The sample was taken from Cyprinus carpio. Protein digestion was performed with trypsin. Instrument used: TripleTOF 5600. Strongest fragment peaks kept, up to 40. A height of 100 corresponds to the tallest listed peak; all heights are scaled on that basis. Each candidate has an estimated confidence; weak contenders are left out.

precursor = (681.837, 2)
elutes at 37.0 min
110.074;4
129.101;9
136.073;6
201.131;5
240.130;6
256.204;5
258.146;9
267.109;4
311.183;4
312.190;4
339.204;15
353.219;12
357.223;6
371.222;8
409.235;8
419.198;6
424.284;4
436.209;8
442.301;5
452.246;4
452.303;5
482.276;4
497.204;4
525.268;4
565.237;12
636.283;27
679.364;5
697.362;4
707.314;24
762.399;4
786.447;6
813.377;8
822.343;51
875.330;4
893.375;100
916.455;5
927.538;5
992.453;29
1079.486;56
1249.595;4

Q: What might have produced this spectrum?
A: LGISVADAAETC(cam)R (99%)

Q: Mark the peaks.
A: 565.24 -> y(4)+; 636.28 -> y(5)+ +A; 707.31 -> y(6)+ +A; 822.34 -> y(7)+ +D; 893.38 -> y(8)+ +A; 992.45 -> y(9)+ +V; 1079.49 -> y(10)+ +S; 1249.60 -> y(12)+ +GI; 371.22 -> b(4)+; 353.22 -> b(4)-H2O+; 256.20 -> a(3)+; 258.15 -> internal GIS

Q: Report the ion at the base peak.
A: m/z 893.375: y(8)+, the last 8 residues (ADAAETCR), charge 1+.

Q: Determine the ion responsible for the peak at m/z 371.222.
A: Ion b(4)+ is the peak at m/z 371.222: the first 4 residues (LGIS), charge 1+.

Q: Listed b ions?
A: b4.